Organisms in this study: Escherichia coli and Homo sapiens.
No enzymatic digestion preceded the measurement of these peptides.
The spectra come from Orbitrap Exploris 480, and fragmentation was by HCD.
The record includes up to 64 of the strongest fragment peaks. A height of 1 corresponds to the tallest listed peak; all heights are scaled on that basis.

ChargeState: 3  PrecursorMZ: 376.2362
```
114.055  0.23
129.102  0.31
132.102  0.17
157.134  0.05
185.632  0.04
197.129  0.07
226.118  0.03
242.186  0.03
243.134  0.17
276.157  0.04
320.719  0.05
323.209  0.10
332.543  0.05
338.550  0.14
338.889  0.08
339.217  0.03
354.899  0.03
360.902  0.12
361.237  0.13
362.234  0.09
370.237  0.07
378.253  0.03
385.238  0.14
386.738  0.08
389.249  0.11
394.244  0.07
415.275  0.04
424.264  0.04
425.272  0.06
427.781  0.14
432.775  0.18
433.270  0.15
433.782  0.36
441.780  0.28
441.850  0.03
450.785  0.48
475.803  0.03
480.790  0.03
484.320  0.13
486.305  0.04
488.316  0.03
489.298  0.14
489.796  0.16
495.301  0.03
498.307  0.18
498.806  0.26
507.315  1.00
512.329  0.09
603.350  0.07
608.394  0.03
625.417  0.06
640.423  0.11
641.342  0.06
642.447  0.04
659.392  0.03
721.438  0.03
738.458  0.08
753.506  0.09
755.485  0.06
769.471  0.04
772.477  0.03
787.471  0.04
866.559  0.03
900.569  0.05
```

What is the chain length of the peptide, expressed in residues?
Length: 9 residues.

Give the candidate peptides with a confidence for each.
(+42.01)-ALKRINKEL
Certainty: 99%
Other contenders: -

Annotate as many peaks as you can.
132.102: y1
772.477: y6
386.738: y6(2+)
900.569: y7
450.785: y7(2+)
114.055: b1
738.458: b6
866.559: b7
433.782: b7(2+)
498.307: b8(2+)
243.134: y2-18
441.780: y7-18(2+)
721.438: b6-17
425.272: b7-17(2+)
489.298: b8-18(2+)
489.796: b8-17(2+)
370.237: prec-18(3+)
512.329: internal-KRIN

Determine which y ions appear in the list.
y1, y6 and y7.

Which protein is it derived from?
Ubiquitin-conjugating enzyme E2 D3 (UBE2D3, P61077, Homo sapiens), residues 2 to 10.

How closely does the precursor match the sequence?
We calculate m/z 376.2363, so the error is -0.2 ppm.